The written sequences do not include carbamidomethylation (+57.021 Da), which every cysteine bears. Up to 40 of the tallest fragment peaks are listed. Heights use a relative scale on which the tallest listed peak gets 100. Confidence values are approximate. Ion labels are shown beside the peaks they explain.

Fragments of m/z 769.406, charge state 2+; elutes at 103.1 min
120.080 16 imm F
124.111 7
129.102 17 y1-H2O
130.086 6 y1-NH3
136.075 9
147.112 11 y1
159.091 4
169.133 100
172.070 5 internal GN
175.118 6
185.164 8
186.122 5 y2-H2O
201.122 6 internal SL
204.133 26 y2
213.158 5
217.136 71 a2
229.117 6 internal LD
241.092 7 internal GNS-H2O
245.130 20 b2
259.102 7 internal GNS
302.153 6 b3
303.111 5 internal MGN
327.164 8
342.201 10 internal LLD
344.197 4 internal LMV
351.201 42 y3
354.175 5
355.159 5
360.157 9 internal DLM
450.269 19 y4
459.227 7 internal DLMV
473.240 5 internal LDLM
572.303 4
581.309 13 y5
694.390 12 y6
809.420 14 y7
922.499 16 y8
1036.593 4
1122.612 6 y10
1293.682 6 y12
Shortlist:
1. LMGNSLLDLMVFGK | 99%
Mods: none | Bonds covered: 11 of 13 | Protein: Succinate dehydrogenase/fumarate reductase, flavoprotein subunit (sdhA or nadB, A0A0K2G833) | Residues: 461-474 | Species: Nitrospira moscoviensis | Residues whose order the peaks leave open: L1-M2, S5-L6

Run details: Organism of origin: Nitrospira moscoviensis. Conditions of this sample: run type: fraction series; strain: M-1; genome: NZ_CP011801.1; material: cells; medium: NOB mineral salts medium with nitrite; setting: membrane bioreactor, steady state; extract: soluble protein fraction, high pH reversed-phase fractionated; fraction: high pH fraction 8. Digestion: trypsin. Source instrument: Q Exactive.